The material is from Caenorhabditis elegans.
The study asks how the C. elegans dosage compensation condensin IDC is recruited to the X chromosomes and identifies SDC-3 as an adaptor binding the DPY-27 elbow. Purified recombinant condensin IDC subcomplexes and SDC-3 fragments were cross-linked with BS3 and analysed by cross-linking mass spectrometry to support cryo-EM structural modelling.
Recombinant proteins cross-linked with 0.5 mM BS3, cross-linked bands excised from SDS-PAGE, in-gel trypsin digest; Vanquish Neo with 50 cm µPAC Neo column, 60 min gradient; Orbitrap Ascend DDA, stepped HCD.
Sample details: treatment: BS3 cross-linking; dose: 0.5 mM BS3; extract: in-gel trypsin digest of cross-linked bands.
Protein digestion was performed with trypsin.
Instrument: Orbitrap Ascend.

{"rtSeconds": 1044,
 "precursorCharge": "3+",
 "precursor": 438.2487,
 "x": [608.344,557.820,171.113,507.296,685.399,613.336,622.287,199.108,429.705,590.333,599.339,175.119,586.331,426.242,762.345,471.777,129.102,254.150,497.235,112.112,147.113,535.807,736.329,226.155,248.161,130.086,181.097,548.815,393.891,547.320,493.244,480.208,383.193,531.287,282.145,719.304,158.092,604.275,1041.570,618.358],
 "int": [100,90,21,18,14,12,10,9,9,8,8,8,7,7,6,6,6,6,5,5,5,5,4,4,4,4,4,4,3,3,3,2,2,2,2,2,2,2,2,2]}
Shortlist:
1. PTTATRPTAVAAR: 0.99
Precursor mass error: -1.2 ppm
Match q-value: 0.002
Taxon: Caenorhabditis elegans
Measured neutral mass: 1311.724 Da
Marked peaks: 158.092 is y1-NH3, 171.113 is a2, 175.119 is y1, 181.097 is b2-H2O, 199.108 is b2, 282.145 is b3-H2O, 471.777 is y9^2+, 507.296 is y10^2+, 548.815 is y11-H2O^2+, 557.820 is y11^2+, 599.339 is y12-H2O^2+, 608.344 is y12^2+, 685.399 is y7